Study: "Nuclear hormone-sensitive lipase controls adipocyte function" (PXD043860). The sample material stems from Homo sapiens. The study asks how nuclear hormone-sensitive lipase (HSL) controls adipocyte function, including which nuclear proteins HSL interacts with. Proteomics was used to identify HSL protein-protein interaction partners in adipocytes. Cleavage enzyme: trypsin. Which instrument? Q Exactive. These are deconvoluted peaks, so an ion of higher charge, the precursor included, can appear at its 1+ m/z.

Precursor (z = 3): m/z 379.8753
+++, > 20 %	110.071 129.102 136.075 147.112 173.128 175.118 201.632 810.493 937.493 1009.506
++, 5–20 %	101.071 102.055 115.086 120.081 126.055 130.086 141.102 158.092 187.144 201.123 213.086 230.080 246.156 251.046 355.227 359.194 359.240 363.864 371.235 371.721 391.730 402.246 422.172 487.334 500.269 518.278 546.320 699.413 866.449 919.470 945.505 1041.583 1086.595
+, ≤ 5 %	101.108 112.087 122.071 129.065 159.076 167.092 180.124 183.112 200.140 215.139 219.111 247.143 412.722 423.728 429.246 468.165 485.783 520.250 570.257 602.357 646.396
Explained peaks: 175.12: y1, 246.16: y2, 359.24: y3, 180.12: y3(2+), 487.33: y4, 602.36: y5, 699.41: y6, 423.73: y7(2+), 1009.51: y8, 158.09: y1-NH3, 391.73: y7-CH4SO(2+), 422.17: b3-NH3, 101.11: a1, 112.09: immonium R-NH3, 136.08: immonium Y
Peptide candidates:
- KYM[Oxidation]PDKLAR 99%
Modified residues: oxidation on M3 | Chemical formula: C50H84N14O14S | Monoisotopic mass: 1136.6012 Da | Bonds covered: 8 of 8 | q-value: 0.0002 | From protein: Unconventional myosin-VI (MYO6, Q9UM54) | Protein's organism: Homo sapiens